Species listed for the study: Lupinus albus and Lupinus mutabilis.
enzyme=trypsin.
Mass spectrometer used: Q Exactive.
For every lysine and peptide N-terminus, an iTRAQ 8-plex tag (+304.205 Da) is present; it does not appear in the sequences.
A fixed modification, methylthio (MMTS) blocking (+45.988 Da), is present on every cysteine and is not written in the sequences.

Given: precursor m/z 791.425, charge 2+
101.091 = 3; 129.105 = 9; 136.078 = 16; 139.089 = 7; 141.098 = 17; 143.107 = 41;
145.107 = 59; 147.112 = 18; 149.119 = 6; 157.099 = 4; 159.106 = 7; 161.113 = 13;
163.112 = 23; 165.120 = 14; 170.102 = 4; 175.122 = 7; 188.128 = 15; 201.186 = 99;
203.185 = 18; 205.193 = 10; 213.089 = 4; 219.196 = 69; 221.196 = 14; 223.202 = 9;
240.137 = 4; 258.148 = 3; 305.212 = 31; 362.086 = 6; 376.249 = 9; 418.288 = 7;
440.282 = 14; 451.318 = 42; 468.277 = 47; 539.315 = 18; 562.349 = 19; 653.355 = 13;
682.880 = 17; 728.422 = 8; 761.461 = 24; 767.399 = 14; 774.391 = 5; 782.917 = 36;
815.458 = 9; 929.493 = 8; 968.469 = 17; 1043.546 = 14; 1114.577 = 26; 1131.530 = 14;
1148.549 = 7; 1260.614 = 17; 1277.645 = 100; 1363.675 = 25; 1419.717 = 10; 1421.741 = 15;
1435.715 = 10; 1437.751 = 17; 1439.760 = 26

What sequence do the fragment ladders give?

Precursor record: m/z 791.425 | charge 2+ | neutral mass 1580.835 Da.

y ladder, starting at 19.018 for water plus a proton, read from the C-terminus:
y1 451.318: +432.300 = K(+304.21)
y3 728.422: +277.104 = perhaps N + Y (order unknown)
y4 815.458: +87.036 = S
y5 929.493: +114.035 = N
y6 1043.546: +114.053 = N
y7 1114.577: +71.031 = A
The gap from the last y ion to the whole peptide (MH+) is 467.27, which corresponds to Y with the terminal +304.21

We read the b series from the N-terminus, starting from a proton (1.007):
b1 468.277: +467.270 = Y with the terminal +304.21
b2 539.315: +71.038 = A
b3 653.355: +114.040 = N
b4 767.399: +114.044 = N
b6 968.469: +201.070 = perhaps N + S (order unknown)
b7 1131.530: +163.061 = Y
Taking water and the last b ion from MH+ leaves 432.30 = K(+304.21)

Across the two ladders, b 968.469 to the complement of y 728.422: 114.04 = N

matched_peptide = YANNSNYK; calculated_mass = 1580.841 Da.

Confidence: very high
Annotated peaks:
- b1, 468.277
- y1, 451.318
- prec-NH3++, 782.917
- tag ion, 305.212
- y7, 1114.577
- b2, 539.315
- b6, 968.469
- imm Y, 136.078
- b7, 1131.530
- a1, 440.282
- y6, 1043.546
- b4, 767.399
- b3, 653.355
- y4, 815.458
- y5, 929.493
- y3, 728.422